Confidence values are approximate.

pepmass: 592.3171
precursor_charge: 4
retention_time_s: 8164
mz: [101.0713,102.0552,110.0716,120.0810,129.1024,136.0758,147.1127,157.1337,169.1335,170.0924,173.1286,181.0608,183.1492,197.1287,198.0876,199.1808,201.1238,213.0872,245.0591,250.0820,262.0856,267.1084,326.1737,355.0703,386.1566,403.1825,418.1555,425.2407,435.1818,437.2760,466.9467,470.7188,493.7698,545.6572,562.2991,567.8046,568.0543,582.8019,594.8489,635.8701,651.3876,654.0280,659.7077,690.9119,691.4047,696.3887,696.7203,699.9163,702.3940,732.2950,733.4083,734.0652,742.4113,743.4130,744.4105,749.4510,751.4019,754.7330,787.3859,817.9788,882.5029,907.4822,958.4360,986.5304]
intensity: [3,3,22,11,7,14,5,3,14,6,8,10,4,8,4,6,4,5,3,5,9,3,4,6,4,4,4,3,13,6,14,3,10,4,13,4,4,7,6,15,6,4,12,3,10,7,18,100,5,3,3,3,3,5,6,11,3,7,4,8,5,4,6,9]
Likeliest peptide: NM(ox)QNVEHVPLSLDRAMRLVK
Reliability: very strong, 99%
Mods: oxidation on M2
Molecular formula: C100H172N32O30S2
Calculated monoisotopic mass: 2365.2359 Da
Mass error: +1.5 ppm
Matched intensity: 57%
Protein's organism: Homo sapiens
Order not shown by the fragments: N4-V5, S11-D13, R14-V19
Annotated peaks: 699.9163 = y12++, 110.0716 = H immonium, 466.9467 = y12+++, 169.1335 = int. VP-CO, 435.1818 = b7++, 659.7077 = y17+++, 749.4510 = y13++, 691.4047 = y12-NH3++, 262.0856 = b2, 173.1286 = int. LS-CO, 817.9788 = y14++, 197.1287 = int. VP, 129.1024 = y1-H2O, 594.8489 = y10++, 651.3876 = y11++, 437.2760 = y7++, 147.1127 = y1, 702.3940 = y18+++, 882.5029 = y15++, 198.0876 = b2-CH4SO, 545.6572 = y14+++, 201.1238 = int. LS, 751.4019 = y19+++, 101.0713 = Q immonium, 690.9119 = y12-H2O++, 732.2950 = b6, 245.0591 = b2-NH3, 102.0552 = E immonium, 267.1084 = int. EH

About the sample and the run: organism=Homo sapiens. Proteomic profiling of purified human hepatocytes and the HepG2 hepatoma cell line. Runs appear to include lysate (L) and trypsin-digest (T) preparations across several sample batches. Experimental condition: method: Q Exactive, LC-MS/MS. The digestion used trypsin. Which fragmentation method? HCD.